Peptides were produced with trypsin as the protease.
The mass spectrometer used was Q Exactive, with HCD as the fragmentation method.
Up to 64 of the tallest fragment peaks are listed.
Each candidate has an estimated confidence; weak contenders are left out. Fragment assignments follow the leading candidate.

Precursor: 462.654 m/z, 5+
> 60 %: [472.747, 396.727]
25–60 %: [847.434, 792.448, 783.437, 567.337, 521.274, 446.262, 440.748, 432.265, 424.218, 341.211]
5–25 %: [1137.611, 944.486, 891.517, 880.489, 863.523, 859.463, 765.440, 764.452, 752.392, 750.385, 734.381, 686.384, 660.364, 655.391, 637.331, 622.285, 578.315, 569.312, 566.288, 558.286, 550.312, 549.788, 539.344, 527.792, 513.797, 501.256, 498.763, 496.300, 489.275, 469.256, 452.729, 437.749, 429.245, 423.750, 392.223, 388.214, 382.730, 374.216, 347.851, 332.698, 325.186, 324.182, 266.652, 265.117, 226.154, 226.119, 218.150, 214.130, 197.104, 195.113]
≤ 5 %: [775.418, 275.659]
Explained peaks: 218.15 is y2 +AK, 622.29 is y5 +EQM(+15.99), 750.39 is y6 +K, 847.43 is y7 +P, 424.22 is y7^2+, 944.49 is y8 +P, 472.75 is y8^2+, 521.27 is y9^2+ +P, 347.85 is y9^3+, 214.13 is b2 +GR, 496.30 is b4 +PK(+57.02), 567.34 is b5 +A, 332.70 is b6^2+ +P, 792.45 is b7 +Q, 396.73 is b7^2+, 891.52 is b8 +V, 446.26 is b8^2+, 527.79 is b9^2+ +Y, 578.32 is b10^2+ +T, 429.25 is y4-64, 558.29 is y5-64, 686.38 is y6-64, 783.44 is y7-64, 392.22 is y7-64^2+, 880.49 is y8-64, 440.75 is y8-64^2+, 489.28 is y9-64^2+, 197.10 is b2-17, 550.31 is b5-17, 275.66 is b5-17^2+, 324.18 is b6-17^2+, 775.42 is b7-17, 388.21 is b7-17^2+, 437.75 is b8-17^2+, 1137.61 is b10-18, 569.31 is b10-18^2+, 539.34 is a5, 764.45 is a7, 863.52 is a8, 195.11 is internal PP, 226.12 is internal PQ, 226.15 is internal PK, 265.12 is internal YT, 325.19 is internal PQV
Proposed peptides:
#1 GRPK(+57.02)APQVYTIPPPKEQM(+15.99)AK (confidence 70%)
Observed mass: 2308.234 Da